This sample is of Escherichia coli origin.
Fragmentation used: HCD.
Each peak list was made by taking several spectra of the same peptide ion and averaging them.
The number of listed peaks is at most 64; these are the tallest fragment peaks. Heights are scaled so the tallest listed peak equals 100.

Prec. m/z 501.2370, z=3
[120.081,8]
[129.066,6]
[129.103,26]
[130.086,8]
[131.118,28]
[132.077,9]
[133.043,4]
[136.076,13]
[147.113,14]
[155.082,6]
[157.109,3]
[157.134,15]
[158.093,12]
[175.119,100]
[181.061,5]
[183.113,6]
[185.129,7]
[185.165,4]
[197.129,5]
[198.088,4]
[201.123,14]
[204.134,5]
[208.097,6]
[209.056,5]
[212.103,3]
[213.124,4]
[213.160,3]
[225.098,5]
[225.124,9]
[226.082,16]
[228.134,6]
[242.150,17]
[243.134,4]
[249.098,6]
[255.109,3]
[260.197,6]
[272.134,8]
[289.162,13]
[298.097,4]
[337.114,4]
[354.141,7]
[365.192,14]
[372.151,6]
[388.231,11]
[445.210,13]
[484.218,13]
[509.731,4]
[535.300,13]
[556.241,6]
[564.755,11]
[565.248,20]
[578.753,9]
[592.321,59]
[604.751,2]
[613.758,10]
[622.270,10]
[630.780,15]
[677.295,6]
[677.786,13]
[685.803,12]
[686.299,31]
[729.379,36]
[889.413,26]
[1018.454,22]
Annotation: 175.119 -> y1+, 289.162 -> y2+, 388.231 -> y3+, 535.300 -> y4+, 592.321 -> y5+, 729.379 -> y6+, 365.192 -> y6++, 889.413 -> y7+, 445.210 -> y7++, 1018.454 -> y8+, 509.731 -> y8++, 630.780 -> y10++, 242.150 -> b2+, 157.109 -> y1-H2O+, 158.093 -> y1-NH3+, 272.134 -> y2-NH3+, 564.755 -> y9-H2O++, 565.248 -> y9-NH3++, 622.270 -> y10-NH3++, 685.803 -> y11-H2O++, 686.299 -> y11-NH3++, 225.124 -> b2-NH3+, 298.097 -> internal C[+57.0215]H, 354.141 -> internal NQE-H2O, 372.151 -> internal NQE, 120.081 -> imm. F, 133.043 -> imm. C(cam)
Best hit: IQNQEC[+57.0215]HGFVNR
Est. probability: 0.99
Could also be: -
Modified residues: carbamidomethylation on C6 | Molecular formula: C62H96N22O20S | Share of listed intensity explained: 62% | Backbone bonds with an ion: 9 of 11